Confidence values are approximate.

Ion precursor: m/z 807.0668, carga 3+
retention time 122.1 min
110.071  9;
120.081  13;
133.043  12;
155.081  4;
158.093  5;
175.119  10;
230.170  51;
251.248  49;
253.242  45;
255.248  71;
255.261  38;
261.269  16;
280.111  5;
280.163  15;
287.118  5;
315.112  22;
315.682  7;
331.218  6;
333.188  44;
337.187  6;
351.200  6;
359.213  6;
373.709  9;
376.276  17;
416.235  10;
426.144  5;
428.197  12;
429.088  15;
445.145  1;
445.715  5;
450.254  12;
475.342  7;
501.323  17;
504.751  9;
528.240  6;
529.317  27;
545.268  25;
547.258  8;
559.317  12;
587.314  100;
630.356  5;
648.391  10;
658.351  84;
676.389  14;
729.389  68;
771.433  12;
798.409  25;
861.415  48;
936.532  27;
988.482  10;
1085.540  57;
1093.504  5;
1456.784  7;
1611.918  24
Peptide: [+229.1629]-YGHAAC[+57.0215]FGLQPGC[+57.0215]LLPDGTR
Confidence: 0.99
Not ruled out: nothing close
Molecular formula: C103[13C]4H164N29[15N]O30S2
Monoisotopic mass: 2418.1776 Da
Matched intensity: 52%
Backbone bonds with an ion: 11 of 19
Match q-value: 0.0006
Neutral mass: 2418.179 Da
Peaks accounted for:
ion	m/z
y(1)	175.119
y(3)	333.188
y(5)	545.268
y(7)	771.433
y(9)	988.482
y(10)	1085.540
b(2)	450.254
b(3)	587.314
b(4)	658.351
b(5)	729.389
b(8)	1093.504
b(8)(2+)	547.258
y(1)-NH3	158.093
y(5)-NH3	528.240
a(3)	559.317
a(4)	630.356
int(PG)	155.081
int(PGC[+57.0215])	315.112
int(PGC[+57.0215]L)	428.197
imm. H	110.071
imm. F	120.081
imm. C(cam)	133.043
intact tag	230.170

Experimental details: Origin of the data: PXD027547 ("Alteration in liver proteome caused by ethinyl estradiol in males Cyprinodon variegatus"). Sample organism: Cyprinodon variegatus. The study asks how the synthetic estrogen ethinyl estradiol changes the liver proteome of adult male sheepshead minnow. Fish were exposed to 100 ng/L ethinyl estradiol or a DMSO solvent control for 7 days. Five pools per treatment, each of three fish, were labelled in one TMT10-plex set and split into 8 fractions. Sample details: run type: fraction series; material: liver; sex: male; TMT mix: 5 ethinyl estradiol 100 ng/L pools and 5 solvent control (DMSO) pools; time: 7 days exposure. The proteins had been digested by trypsin. Acquired on LTQ Orbitrap Elite.